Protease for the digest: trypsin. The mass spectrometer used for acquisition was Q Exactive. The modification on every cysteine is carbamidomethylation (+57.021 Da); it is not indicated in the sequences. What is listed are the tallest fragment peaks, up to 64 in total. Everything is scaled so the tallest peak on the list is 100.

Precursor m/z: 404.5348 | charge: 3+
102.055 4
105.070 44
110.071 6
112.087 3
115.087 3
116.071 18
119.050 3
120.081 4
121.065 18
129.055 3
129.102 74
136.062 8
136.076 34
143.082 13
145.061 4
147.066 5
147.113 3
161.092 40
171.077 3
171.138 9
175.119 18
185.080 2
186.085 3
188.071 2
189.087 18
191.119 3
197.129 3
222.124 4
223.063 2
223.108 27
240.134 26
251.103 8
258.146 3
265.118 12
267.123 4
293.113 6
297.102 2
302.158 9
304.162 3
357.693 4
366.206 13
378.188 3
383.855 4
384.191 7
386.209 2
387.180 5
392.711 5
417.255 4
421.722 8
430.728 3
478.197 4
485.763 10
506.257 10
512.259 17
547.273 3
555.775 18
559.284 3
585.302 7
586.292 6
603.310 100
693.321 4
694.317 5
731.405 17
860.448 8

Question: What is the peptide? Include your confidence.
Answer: TSYEKPTTER [firm]

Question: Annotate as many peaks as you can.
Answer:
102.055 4 Imm-E
105.070 44 ?
110.071 6 ?
112.087 3 Imm-R-NH3
115.087 3 ?
116.071 18 ?
119.050 3 ?
120.081 4 ?
121.065 18 ?
129.055 3 ?
129.102 74 ?
136.062 8 ?
136.076 34 Imm-Y
143.082 13 ?
145.061 4 ?
147.066 5 ?
147.113 3 ?
161.092 40 a2
171.077 3 b2-H2O
171.138 9 ?
175.119 18 y1
185.080 2 ?
186.085 3 ?
188.071 2 ?
189.087 18 b2
191.119 3 ?
197.129 3 ?
222.124 4 ?
223.063 2 ?
223.108 27 internal-SY-CO
240.134 26 internal-EK-H2O
251.103 8 internal-SY
258.146 3 internal-EK
265.118 12 internal-YE-CO
267.123 4 ?
293.113 6 internal-YE
297.102 2 ?
302.158 9 y5++
304.162 3 y2
357.693 4 y6-NH3++
366.206 13 y6++
378.188 3 ?
383.855 4 ?
384.191 7 ?
386.209 2 ?
387.180 5 ?
392.711 5 ?
417.255 4 ?
421.722 8 y7-H2O++
430.728 3 y7++
478.197 4 ?
485.763 10 ?
506.257 10 y4
512.259 17 y8++
547.273 3 ?
555.775 18 y9++
559.284 3 ?
585.302 7 y5-H2O
586.292 6 ?
603.310 100 y5
693.321 4 ?
694.317 5 ?
731.405 17 y6
860.448 8 y7

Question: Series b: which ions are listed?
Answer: b2.

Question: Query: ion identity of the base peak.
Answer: For m/z 603.310, the assignment is y5: the last 5 residues (PTTER), charge 1+.

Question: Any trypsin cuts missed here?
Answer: The peptide contains none.